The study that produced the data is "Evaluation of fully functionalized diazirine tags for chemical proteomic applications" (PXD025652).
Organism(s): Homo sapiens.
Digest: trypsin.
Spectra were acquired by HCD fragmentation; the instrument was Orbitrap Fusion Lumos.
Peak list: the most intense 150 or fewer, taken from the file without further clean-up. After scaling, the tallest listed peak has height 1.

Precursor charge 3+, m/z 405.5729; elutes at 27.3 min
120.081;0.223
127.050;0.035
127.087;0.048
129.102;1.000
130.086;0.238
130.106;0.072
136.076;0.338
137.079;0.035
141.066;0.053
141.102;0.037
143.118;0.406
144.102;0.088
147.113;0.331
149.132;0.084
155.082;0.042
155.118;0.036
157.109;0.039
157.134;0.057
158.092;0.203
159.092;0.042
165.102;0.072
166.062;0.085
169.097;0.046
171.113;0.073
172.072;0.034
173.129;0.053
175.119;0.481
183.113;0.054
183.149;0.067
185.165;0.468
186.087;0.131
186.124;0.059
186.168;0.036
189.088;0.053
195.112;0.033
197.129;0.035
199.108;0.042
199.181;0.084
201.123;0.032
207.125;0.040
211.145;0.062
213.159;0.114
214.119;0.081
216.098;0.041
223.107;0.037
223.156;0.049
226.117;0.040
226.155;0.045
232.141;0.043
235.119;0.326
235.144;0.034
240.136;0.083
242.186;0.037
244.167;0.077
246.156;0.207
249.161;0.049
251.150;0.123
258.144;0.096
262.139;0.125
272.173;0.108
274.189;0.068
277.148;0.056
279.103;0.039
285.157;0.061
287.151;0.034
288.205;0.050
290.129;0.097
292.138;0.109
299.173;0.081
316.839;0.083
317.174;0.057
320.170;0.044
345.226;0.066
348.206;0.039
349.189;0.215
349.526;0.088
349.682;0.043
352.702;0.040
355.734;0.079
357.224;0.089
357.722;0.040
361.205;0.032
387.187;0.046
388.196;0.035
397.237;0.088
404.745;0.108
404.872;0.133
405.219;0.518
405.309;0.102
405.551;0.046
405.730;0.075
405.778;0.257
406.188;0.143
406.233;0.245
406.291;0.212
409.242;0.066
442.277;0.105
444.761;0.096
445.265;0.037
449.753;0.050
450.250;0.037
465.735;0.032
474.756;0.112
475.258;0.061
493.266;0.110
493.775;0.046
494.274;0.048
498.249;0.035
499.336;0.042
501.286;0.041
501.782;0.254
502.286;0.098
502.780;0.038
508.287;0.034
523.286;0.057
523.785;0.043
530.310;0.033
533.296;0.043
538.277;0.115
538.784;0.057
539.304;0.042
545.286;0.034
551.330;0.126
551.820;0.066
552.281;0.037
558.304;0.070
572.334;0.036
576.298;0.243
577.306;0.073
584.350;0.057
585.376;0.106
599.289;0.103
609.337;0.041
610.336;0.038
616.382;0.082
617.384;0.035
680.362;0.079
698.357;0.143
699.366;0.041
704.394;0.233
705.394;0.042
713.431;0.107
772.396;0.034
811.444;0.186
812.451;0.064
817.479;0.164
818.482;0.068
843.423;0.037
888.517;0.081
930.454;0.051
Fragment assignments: 147.113 -> y1; 262.139 -> y2; 361.205 -> y3; 576.298 -> y5; 704.394 -> y6; 352.702 -> y6++; 817.479 -> y7; 409.242 -> y7++; 888.517 -> y8; 444.761 -> y8++; 501.782 -> y9++; 213.159 -> b2; 129.102 -> y1-H2O; 130.086 -> y1-NH3; 493.266 -> y9-NH3++; 185.165 -> a2; 285.157 -> VNA internal; 299.173 -> NAL internal; 130.106 -> y1-H2O isotope; 186.168 -> a2 isotope; 445.265 -> y8++ isotope; 502.286 -> y9++ isotope; 577.306 -> y5 isotope; 705.394 -> y6 isotope; 818.482 -> y7 isotope
Possible peptides:
1. IVNALKSQVDK (prob. 99%)
Mods: none
Chemical formula: C53H95N15O17
Calculated mass: 1213.7030 Da
Error: -5.1 ppm
Intensity explained: 28%
Cleavages seen: 8 of 10
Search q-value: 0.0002
Protein's organism: Homo sapiens
Order not shown by the fragments: I1-V2, S7-Q8